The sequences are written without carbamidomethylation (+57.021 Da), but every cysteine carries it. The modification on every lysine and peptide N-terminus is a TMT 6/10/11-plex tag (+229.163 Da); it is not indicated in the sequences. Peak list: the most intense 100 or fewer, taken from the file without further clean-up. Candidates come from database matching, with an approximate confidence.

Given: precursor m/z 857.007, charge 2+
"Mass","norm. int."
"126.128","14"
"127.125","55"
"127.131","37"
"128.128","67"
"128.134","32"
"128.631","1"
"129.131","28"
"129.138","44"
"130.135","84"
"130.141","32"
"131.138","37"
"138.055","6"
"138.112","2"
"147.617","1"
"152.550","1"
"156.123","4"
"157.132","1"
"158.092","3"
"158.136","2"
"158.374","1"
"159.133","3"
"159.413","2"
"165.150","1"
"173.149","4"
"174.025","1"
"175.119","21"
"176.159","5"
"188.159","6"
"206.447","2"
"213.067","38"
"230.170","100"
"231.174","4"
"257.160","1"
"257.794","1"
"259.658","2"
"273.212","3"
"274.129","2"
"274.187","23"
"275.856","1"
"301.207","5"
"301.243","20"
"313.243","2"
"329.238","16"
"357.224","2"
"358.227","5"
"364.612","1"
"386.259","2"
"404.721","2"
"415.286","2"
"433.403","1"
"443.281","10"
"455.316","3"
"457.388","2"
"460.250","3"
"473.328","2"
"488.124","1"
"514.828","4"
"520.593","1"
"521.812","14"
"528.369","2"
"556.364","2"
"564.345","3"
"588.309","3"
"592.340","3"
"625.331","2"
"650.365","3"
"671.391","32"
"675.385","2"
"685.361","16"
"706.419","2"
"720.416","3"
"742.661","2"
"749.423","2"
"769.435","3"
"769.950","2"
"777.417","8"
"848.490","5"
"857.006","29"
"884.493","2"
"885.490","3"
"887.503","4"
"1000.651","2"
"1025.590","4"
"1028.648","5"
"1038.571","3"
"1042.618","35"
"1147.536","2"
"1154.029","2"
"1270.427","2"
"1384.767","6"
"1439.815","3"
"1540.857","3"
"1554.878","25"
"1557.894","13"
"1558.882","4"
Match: VNLDKPQGEVR
P(correct): 0.99
Mods: only the fixed ones
Elemental formula: C69[13C]8H131N19[15N]2O22
Monoisotopic mass: 1711.9987 Da
Bonds covered: 9 of 10
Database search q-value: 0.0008
Fragment annotation: {"175.12": "y1", "274.19": "y2", "460.25": "y4", "588.31": "y5", "685.36": "y6", "1042.62": "y7", "521.81": "y7++", "1384.77": "y10", "329.24": "b1", "443.28": "b2", "556.36": "b3", "671.39": "b4", "1028.65": "b5", "514.83": "b5++", "1439.82": "b9", "720.42": "b9++", "769.95": "b10++", "158.09": "y1-NH3", "257.16": "y2-NH3", "1025.59": "y7-NH3", "301.24": "a1", "415.29": "a2", "528.37": "a3", "1000.65": "a5", "848.49": "parent-NH3++", "857.01": "parent++", "455.32": "internal KP", "230.17": "cleaved tag", "126.13": "tag reporter", "127.13": "tag reporter", "127.13": "tag reporter", "128.13": "tag reporter", "128.13": "tag reporter", "129.13": "tag reporter", "129.14": "tag reporter", "130.14": "tag reporter", "130.14": "tag reporter", "131.14": "tag reporter", "231.17": "cleaved tag M+1"}

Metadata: The peptides come from proteins digested with trypsin. MS used: Q Exactive HF. Note that fragments of known charge are reported as if singly charged.